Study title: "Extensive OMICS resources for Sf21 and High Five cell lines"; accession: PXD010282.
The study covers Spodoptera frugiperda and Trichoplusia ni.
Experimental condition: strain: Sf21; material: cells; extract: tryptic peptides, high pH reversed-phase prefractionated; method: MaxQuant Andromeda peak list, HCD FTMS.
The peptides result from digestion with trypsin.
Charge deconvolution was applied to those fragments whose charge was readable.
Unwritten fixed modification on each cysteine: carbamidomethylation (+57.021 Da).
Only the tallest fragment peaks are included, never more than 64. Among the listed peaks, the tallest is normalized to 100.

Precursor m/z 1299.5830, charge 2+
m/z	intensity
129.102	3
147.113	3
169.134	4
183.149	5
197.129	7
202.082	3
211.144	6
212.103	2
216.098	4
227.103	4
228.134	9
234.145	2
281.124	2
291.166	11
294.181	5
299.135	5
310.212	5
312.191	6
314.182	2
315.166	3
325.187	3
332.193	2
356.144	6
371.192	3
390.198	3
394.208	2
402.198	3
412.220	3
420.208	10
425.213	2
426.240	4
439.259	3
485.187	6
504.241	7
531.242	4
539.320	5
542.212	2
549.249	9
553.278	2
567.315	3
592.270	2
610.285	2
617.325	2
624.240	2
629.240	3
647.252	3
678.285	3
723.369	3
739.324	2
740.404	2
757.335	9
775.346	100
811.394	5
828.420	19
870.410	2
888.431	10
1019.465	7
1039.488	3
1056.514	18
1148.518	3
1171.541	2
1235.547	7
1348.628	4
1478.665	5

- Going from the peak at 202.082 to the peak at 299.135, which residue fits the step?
  Subtraction gives 97.053, which matches the residue mass of proline (P) (97.053).

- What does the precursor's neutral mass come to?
  2597.151 Da, which is the difference m/z − 1.00728 multiplied by 2.

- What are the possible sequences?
  NSPLTNIM(+15.99)M(+15.99)SELSEMIPEEEGSK [firm, 99%]

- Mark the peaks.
  147.113 y1 +K, 234.145 y2 +S, 291.166 y3 +G, 420.208 y4 +E, 549.249 y5 +E, 775.346 y7 +PE, 888.431 y8 +I, 1019.465 y9 +M, 1148.518 y10 +E, 1235.547 y11 +S, 1348.628 y12 +L, 202.082 b2 +NS, 299.135 b3 +P, 412.220 b4 +L, 129.102 y1-H2O, 402.198 y4-H2O, 531.242 y5-H2O, 757.335 y7-H2O, 281.124 b3-H2O, 394.208 b4-H2O, 610.285 b6-NH3, 723.369 b7-NH3, 870.410 b8-NH3, 183.149 internal-PL-CO, 211.144 internal-PL, 216.098 internal-TN, 227.103 internal-PE, 228.134 internal-NI, 294.181 internal-PLT-H2O, 312.191 internal-PLT, 356.144 internal-PEE, 485.187 internal-PEEE, 539.320 internal-PLTNI, 542.212 internal-PEEEG, 629.240 internal-PEEEGS

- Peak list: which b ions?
  b2, b3 and b4.

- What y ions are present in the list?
  y1, y2, y3, y4, y5, y7, y8, y9, y10, y11 and y12.